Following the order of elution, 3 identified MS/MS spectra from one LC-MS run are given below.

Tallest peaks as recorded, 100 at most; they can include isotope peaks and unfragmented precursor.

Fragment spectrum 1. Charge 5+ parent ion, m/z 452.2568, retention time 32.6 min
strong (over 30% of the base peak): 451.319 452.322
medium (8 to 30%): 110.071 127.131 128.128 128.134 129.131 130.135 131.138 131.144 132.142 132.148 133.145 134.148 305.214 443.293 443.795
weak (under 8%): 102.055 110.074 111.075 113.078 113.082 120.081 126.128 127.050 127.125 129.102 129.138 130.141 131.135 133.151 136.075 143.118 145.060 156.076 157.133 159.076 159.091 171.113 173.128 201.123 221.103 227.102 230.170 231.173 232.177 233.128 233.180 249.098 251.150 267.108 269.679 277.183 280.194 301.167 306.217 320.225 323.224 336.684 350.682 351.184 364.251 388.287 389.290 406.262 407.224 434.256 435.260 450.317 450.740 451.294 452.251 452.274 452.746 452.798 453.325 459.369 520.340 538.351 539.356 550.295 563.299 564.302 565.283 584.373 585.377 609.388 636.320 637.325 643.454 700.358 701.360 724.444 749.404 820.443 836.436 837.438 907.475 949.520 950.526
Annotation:
ion	m/z
imm. E	102.055
imm. H	110.071
imm. H isotope	111.075
reporter	126.128
reporter	127.125
reporter	127.131
reporter	128.128
reporter	128.134
reporter	129.131
reporter	129.138
reporter	130.135
reporter	130.141
reporter	131.135
reporter	131.138
reporter	131.144
reporter	132.142
reporter	132.148
reporter	133.145
reporter	133.151
reporter	134.148
y2 2+	269.679
tag ion	305.214
tag ion isotope	306.217
b3 2+	350.682
b3 2+ isotope	351.184
a1	406.262
b4 2+	407.224
b1	434.256
b1 isotope	435.260
y2-H2O	520.340
y2	538.351
y2 isotope	539.356
b12 3+	550.295
b2	563.299
b2 isotope	564.302
y3	609.388
b3	700.358
b3 isotope	701.360
Top hit: (tmtpro)-EEHISLAHRGVDASK(tmtpro) - 99%
Modifications: a TMTpro tag on the N-terminus and a TMTpro tag on K15 | Chemical formula: C85[13C]14H163N25[15N]4O30 | Intensity explained: 49%

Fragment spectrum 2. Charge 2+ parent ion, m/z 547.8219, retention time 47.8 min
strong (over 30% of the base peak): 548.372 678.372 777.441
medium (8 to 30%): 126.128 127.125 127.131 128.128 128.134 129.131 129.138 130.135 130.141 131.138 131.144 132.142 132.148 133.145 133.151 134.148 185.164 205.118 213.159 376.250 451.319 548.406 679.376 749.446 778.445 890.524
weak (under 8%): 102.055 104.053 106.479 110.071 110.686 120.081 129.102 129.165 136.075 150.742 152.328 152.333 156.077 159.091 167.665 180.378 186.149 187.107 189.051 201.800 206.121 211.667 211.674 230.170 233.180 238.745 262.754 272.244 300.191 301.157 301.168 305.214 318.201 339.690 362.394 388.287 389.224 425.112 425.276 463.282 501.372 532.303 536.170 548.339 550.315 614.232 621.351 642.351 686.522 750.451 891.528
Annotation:
ion	m/z
reporter	126.128
reporter	127.125
reporter	127.131
reporter	128.128
reporter	128.134
reporter	129.131
reporter	129.138
reporter	130.135
reporter	130.141
reporter	131.138
reporter	131.144
reporter	132.142
reporter	132.148
reporter	133.145
reporter	133.151
reporter	134.148
int(VL-CO)	185.164
y2-H2O	187.107
y2	205.118
y2 isotope	206.121
int(VL)	213.159
y3-H2O	300.191
tag ion	305.214
y3	318.201
b1	376.250
b2	463.282
b3-H2O	532.303
b3	550.315
b4	621.351
b5	678.372
b5 isotope	679.376
a6	749.446
a6 isotope	750.451
b6	777.441
b6 isotope	778.445
b7	890.524
b7 isotope	891.528
Top hit: (tmtpro)-ASSAGVLVS - 99%
Modifications: a TMTpro tag on the N-terminus | Chemical formula: C41[13C]7H84N10[15N]2O16 | Intensity explained: 73%

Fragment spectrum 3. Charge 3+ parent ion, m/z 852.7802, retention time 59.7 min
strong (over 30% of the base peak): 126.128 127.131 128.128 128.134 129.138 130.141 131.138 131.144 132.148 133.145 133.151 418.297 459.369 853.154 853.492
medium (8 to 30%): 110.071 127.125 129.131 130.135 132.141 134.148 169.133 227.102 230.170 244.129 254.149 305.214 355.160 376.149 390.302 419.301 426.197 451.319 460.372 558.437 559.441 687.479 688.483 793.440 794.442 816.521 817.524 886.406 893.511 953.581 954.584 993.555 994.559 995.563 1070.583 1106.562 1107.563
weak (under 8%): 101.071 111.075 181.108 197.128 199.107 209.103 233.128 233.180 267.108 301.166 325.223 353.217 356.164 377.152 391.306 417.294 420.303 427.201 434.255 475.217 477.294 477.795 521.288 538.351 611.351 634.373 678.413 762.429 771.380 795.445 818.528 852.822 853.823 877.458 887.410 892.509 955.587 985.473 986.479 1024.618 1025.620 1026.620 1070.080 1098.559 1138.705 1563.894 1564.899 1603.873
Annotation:
ion	m/z
imm. Q	101.071
reporter	126.128
reporter	127.125
reporter	127.131
reporter	128.128
reporter	128.134
reporter	129.131
reporter	129.138
reporter	130.135
reporter	130.141
reporter	131.138
reporter	131.144
reporter	132.141
reporter	132.148
reporter	133.145
reporter	133.151
reporter	134.148
tag ion	305.214
b1	434.255
y1	451.319
b2	521.288
y2	611.351
b3	634.373
b4	762.429
y3	771.380
b5	877.458
y4	886.406
y4 isotope	887.410
y5	985.473
y5 isotope	986.479
y6	1098.559
b7	1106.562
b7 isotope	1107.563
Top hit: (tmtpro)-ESLQDTQPVGVLVDC(cam)C(cam)K(tmtpro) - 90%
Modifications: a TMTpro tag on the N-terminus, carbamidomethylation on C15, carbamidomethylation on C16 and a TMTpro tag on K17 | Chemical formula: C96[13C]14H184N24[15N]4O36S2 | Intensity explained: 46%

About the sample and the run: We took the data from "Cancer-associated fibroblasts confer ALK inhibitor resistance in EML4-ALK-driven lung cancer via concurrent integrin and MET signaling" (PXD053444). Material from Homo sapiens was analysed. The study asks how cancer-associated fibroblasts make EML4-ALK-driven non-small cell lung cancer cells resistant to ALK kinase inhibitors. Cell-type-specific labelling with amino acid precursors (CTAP) was combined with TMTpro 16-plex expression proteomics to compare cancer cells in monoculture and in coculture with fibroblasts, treated with vehicle (DMSO) or an ALK inhibitor, with 4 replicates each. All runs here are high-pH fractions of one multiplexed pool. Proteolytic enzyme: trypsin. Instrument: Q Exactive; fragmentation: HCD.